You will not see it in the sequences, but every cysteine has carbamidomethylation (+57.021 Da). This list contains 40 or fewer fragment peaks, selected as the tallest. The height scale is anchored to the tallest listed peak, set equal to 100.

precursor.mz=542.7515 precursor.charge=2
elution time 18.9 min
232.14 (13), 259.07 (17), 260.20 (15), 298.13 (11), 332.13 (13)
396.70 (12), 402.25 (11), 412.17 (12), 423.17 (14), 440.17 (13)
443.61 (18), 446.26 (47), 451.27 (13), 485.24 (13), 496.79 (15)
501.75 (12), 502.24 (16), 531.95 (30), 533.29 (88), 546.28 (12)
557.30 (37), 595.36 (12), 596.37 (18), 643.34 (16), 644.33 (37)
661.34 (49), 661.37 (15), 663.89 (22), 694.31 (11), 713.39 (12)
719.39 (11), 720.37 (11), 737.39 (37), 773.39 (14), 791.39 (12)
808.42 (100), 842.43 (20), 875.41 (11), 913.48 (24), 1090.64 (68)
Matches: {"EM[Oxidation]FQSGELK": "firm"}
Mods: oxidation on M2 | Calculated monoisotopic mass: 1083.4907 Da | Precursor error: -2.0 ppm | Intensity explained: 43% | Cleavages seen: 5 of 8 | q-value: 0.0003 | Neutral mass: 1083.488 Da
Explained peaks: 259.07 b2-H2O | 260.20 y2 | 423.17 int M[Oxidation]FQ | 446.26 y4 | 533.29 y5 | 643.34 y6-H2O | 644.33 y6-NH3 | 661.34 y6 | 791.39 y7-NH3 | 808.42 y7
Likely interfering peptide: AVAEGVEPVGR, charge 2, m/z 542.29; its peaks: 557.30 y5 | 713.39 y7 | 842.43 y8 | 913.48 y9

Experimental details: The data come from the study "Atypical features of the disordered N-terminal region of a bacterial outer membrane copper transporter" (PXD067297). Sample source (organism): Caulobacter vibrioides NA1000. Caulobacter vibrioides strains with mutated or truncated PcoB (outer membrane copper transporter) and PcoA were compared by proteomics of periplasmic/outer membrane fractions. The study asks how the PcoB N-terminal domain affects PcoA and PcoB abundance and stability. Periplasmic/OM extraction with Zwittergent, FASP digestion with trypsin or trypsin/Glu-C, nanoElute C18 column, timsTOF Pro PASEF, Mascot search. The sample: strain: NA1000; medium: PYE. The proteins were cleaved with trypsin. The instrument in this experiment was timsTOF Pro.